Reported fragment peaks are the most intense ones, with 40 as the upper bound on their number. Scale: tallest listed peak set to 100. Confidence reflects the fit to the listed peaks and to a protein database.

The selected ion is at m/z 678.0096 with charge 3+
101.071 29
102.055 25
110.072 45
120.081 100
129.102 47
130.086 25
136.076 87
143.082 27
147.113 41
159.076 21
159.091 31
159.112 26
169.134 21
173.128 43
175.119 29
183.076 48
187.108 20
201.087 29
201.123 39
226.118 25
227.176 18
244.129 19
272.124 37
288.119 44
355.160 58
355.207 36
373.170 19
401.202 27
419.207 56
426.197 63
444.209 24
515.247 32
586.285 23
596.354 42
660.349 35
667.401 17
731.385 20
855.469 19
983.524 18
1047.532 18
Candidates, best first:
  [Acetyl]-SAATAAAAASGIQSTAGAIPM[Oxidation]R [firm]
Elemental formula: C83H142N26O31S
Calculated mass: 2031.0055 Da
Protein match: Microfibrillar-associated protein 1 (Mfap1, Q9W062)
Location: 2-23
Organism: Drosophila melanogaster
Neutral mass: 2031.007 Da
Order not shown by the fragments: S1-A2, A8-I12, Q13-T15, G17-I19, P20-M21
Peak identities: y1 = 175.119, y3 = 419.207, y6 = 660.349, y7 = 731.385, y10 = 1047.532, b2 = 201.087, b3 = 272.124, b4 = 373.170, b5 = 444.209, b6 = 515.247, b7 = 586.285, y3-CH4SO = 355.207, y6-CH4SO = 596.354, y9-CH4SO = 855.469, y10-CH4SO = 983.524, b2-H2O = 183.076, b4-H2O = 355.160, b5-H2O = 426.197, a1 = 102.055, a3 = 244.129, immonium Q = 101.071

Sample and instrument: The sample analysed here came from Drosophila melanogaster. Enzyme: trypsin. Instrument = Q Exactive; fragmentation = HCD.